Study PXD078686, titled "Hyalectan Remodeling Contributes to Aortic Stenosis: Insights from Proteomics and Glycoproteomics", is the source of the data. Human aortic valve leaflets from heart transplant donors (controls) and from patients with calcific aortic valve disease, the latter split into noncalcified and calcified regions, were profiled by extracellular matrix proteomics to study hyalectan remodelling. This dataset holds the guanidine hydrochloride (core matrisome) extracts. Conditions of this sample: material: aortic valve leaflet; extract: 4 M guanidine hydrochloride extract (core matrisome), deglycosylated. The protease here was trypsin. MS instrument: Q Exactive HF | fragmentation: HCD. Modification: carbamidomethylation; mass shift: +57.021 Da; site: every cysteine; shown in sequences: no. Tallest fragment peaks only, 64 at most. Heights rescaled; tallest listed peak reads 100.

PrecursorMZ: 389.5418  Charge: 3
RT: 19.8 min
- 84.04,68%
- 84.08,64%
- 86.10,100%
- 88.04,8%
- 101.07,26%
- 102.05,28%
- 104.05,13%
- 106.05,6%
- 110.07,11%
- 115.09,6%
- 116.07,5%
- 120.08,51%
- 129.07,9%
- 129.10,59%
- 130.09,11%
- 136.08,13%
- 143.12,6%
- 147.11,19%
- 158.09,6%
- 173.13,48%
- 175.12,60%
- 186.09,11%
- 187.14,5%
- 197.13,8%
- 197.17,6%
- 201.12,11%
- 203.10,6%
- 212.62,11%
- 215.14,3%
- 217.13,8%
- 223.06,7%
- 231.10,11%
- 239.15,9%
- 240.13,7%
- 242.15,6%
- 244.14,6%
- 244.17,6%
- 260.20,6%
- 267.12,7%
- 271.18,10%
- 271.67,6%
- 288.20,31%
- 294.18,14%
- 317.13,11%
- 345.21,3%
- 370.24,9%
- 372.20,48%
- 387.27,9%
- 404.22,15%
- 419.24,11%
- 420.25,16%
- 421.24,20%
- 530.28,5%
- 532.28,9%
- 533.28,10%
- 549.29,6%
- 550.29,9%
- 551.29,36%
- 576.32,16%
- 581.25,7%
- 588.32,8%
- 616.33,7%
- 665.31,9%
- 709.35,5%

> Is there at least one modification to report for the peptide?
Nope.

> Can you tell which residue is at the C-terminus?
Arginine, written R.

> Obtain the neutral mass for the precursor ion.
It comes to 1165.604 Da, via (m/z − 1.00728) × 3.

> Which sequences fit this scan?
SRQPFFTQR
Est. probability: 99%

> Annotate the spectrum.
| m/z | ion |
|---|---|
| 84.04 | immonium Q-NH3 |
| 101.07 | immonium Q |
| 120.08 | immonium F |
| 158.09 | y1-NH3 |
| 175.12 | y1 |
| 244.14 | b2 |
| 372.20 | b3 |
| 404.22 | y3 |
| 533.28 | y4-H2O |
| 551.29 | y4 |
| 588.32 | a5 |
| 616.33 | b5 |

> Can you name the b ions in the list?
b2, b3 and b5.

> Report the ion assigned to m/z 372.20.
The peak at m/z 372.20 is assigned to b3, which represents the first 3 residues (SRQ), charge 1+.